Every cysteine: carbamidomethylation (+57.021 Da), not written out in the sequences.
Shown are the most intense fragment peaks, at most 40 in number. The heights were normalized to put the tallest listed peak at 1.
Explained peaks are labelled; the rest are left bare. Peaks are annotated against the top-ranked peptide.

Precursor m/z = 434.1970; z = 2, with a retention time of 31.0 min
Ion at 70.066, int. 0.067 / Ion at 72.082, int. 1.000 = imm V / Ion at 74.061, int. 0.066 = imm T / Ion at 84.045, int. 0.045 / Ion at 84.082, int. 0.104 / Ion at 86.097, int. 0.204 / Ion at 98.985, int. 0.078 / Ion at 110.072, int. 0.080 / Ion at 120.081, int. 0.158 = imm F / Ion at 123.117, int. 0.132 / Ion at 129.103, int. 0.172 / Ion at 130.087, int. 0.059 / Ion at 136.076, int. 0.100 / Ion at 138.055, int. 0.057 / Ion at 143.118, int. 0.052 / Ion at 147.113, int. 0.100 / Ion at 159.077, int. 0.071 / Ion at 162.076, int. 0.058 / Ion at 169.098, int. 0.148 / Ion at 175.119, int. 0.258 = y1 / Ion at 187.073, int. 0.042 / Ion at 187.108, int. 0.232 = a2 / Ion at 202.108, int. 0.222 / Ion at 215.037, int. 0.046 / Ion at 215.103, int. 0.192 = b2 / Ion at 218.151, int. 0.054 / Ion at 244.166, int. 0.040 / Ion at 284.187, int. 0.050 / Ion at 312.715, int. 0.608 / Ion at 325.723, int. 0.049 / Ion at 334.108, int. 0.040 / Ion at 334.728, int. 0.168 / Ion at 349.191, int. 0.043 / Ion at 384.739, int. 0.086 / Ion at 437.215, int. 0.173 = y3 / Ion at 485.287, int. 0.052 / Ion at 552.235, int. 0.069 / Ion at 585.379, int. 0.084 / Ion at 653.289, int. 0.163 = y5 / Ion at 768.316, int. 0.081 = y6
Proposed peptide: VDTDFDR
Certainty: 0.99
Close rivals: nothing close
Molecular formula: C36H54N10O15
Calculated mass: 866.3770 Da
Matched intensity: 42%
Bonds covered: 4 of 6
Protein: Calmodulin (Esi_0019_0013, D8LH46)
Precursor neutral mass: 866.379 Da

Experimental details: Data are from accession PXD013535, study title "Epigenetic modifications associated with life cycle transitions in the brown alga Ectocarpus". Organism of origin: Ectocarpus siliculosus. Sample details: strain: Ec32; material: histones from isolated nuclei; extract: acid-extracted histones, SDS-PAGE gel band, protease digest. Enzyme used for proteolysis: trypsin. Setup: Q Exactive HF-X, HCD.